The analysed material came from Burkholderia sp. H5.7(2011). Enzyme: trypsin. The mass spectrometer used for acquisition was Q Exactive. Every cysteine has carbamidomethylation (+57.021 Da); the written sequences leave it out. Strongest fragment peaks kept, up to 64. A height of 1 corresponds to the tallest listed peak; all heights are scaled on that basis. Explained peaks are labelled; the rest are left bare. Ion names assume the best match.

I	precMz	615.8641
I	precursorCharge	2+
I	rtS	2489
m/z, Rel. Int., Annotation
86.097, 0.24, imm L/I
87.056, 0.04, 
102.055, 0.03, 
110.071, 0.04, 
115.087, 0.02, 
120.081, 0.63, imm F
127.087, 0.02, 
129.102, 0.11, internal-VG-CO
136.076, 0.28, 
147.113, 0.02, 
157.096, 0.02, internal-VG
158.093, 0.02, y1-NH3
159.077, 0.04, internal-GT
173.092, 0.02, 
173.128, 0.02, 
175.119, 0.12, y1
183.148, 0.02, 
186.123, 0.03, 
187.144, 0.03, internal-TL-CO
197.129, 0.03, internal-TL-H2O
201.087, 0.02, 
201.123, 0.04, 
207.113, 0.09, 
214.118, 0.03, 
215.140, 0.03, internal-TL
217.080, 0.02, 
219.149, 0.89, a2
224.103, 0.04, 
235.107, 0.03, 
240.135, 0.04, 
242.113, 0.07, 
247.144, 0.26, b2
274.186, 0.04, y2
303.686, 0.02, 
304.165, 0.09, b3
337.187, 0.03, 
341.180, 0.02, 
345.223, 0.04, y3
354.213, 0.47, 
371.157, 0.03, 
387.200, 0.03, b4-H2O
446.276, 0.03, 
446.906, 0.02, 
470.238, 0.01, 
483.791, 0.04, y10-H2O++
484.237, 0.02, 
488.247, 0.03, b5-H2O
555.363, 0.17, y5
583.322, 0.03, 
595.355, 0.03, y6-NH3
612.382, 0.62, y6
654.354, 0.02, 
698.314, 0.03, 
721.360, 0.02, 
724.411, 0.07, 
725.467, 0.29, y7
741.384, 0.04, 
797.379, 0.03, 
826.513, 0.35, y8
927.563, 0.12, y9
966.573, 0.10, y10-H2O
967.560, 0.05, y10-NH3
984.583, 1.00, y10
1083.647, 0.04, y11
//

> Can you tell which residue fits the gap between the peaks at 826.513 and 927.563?
Measured gap 101.050 versus residue mass 101.048: a match to threonine (T).

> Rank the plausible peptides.
FVGTTLGPLAVR
Confidence in the match: confident